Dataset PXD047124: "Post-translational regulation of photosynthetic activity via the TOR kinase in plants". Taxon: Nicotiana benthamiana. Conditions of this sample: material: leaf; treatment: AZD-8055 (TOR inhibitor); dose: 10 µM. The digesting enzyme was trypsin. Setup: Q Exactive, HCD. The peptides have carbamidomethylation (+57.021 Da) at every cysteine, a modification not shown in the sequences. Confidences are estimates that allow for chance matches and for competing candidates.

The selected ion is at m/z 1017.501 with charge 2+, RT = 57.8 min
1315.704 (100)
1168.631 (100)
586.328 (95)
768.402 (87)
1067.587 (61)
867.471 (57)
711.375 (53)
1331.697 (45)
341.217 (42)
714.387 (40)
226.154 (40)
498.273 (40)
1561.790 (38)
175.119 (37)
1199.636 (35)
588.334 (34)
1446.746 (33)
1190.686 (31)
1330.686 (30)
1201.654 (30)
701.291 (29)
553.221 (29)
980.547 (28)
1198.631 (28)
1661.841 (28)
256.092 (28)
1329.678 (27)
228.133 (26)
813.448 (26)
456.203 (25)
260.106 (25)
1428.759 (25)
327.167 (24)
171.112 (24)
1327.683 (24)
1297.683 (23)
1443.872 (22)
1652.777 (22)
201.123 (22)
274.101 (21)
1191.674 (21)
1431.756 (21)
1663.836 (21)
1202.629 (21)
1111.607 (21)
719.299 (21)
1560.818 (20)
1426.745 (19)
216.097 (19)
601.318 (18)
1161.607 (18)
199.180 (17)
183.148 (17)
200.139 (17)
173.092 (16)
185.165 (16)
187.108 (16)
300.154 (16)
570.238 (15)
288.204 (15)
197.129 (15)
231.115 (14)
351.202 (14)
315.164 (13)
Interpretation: EGSVTNMFTSIVGNVFGFK (prob. 0.99)
Modified residues: none | Molecular formula: C92H140N22O28S | Monoisotopic mass: 2032.9928 Da | Matched intensity: 44% | Residues the ladder does not order: E1-S3, N14-V15, G17-K19
Assigned peaks:
ion	m/z
int. SV	187.11
int. VT	201.12
int. TN	216.10
b3-H2O	256.09
b3	274.10
int. VTN	315.16
y3	351.20
b5-H2O	456.20
y4	498.27
b7-H2O	701.29
y6	711.38
b7	719.30
y7	768.40
y8	867.47
y9	980.55
y10	1067.59
y11	1168.63
y12-H2O	1297.68
y12	1315.70
y13-H2O	1428.76
y13	1446.75
y14	1560.82
y15	1661.84